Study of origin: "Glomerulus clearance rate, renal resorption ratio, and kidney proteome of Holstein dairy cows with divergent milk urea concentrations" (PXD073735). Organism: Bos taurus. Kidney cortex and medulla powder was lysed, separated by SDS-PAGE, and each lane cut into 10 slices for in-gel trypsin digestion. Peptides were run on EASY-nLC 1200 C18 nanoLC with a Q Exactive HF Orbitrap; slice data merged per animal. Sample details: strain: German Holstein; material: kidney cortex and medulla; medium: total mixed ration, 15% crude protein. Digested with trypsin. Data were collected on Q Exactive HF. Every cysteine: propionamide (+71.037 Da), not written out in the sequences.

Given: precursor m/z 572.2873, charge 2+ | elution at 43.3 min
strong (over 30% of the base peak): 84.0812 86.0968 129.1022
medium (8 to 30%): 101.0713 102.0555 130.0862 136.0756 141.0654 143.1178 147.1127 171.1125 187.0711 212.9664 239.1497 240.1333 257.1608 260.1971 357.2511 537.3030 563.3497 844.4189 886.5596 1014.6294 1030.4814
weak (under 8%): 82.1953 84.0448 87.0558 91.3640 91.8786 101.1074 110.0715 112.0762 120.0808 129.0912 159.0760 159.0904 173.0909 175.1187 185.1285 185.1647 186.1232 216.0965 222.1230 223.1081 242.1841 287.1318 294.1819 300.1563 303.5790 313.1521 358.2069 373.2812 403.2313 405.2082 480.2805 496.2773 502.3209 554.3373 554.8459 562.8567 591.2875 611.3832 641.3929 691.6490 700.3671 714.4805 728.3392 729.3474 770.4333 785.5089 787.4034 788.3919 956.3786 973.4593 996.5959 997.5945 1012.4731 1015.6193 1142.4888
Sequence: LGEGSYGSVFK - very strong, 99%
Formula: C52H78N12O17
Protein: Serine/threonine-protein kinase 3 (STK3, A0JN96)
Taxon: Bos taurus
Neutral mass: 1142.560 Da
Residues whose order the peaks leave open: S8-V9
Labelled peaks:
147.1127	y1
294.1819	y2
480.2805	y4
537.3030	y5
700.3671	y6
787.4034	y7
844.4189	y8
973.4593	y9
1030.4814	y10
171.1125	b2
300.1563	b3
129.1022	y1-H2O
130.0862	y1-NH3
1012.4731	y10-H2O
143.1178	a2
84.0448	E-H2O immonium
84.0812	K-NH3 immonium
86.0968	L/I immonium
101.1074	K immonium
102.0555	E immonium
120.0808	F immonium
136.0756	Y immonium